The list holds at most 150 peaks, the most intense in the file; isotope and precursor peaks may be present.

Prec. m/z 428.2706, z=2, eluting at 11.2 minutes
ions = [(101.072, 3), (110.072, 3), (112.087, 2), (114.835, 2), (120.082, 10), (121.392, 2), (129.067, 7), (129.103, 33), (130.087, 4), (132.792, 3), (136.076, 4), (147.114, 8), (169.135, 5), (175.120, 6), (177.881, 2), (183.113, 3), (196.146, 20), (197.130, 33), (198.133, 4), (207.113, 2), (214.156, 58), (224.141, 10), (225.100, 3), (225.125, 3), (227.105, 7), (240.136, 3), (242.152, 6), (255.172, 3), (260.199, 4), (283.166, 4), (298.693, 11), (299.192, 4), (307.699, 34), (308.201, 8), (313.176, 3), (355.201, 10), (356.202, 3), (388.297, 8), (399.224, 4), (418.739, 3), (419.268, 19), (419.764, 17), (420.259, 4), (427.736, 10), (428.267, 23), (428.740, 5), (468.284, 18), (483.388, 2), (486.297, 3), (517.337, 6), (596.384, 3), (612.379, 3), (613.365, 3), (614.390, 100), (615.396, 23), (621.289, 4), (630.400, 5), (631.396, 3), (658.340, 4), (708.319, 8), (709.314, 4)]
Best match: QIPEKIK (98%)
PTMs: none | Molecular formula: C39H70N10O11 | Theoretical neutral mass: 854.5226 Da | Explained intensity: 65% | Cleavages seen: 5 of 6 | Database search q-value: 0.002 | Measured neutral mass: 854.527 Da | Order not fixed by the main ion series: Q1-I2
What each peak is: 147.114 y1, 260.199 y2, 388.297 y3, 517.337 y4, 614.390 y5, 307.699 y5²⁺, 242.152 b2, 129.103 y1-H2O, 130.087 y1-NH3, 596.384 y5-H2O, 298.693 y5-H2O²⁺, 224.141 b2-H2O, 225.125 b2-NH3, 101.072 a1, 214.156 a2, 419.268 p-H2O²⁺, 419.764 p-NH3²⁺, 227.105 int. PE, 355.201 int. PEK, 468.284 int. IPEK, 299.192 y5-H2O²⁺+i, 308.201 y5²⁺+i, 356.202 int. PEK+i, 615.396 y5+i

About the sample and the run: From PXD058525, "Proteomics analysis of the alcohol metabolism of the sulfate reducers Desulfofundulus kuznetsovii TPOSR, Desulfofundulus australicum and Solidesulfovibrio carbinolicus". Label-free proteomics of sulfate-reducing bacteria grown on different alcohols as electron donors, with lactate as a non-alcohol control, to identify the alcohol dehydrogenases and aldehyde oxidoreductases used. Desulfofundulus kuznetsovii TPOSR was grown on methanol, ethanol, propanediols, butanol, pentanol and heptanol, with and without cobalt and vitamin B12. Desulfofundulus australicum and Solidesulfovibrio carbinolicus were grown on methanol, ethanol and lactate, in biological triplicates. Conditions of this sample: material: cells; genotype: wild type; treatment: electron donor: methanol; dose: 20 mM; medium: sulfate basal medium with cobalt and vitamin B12; time: mid-exponential phase. Enzyme used for proteolysis: trypsin. Instrument = Orbitrap Exploris 480; fragmentation = HCD.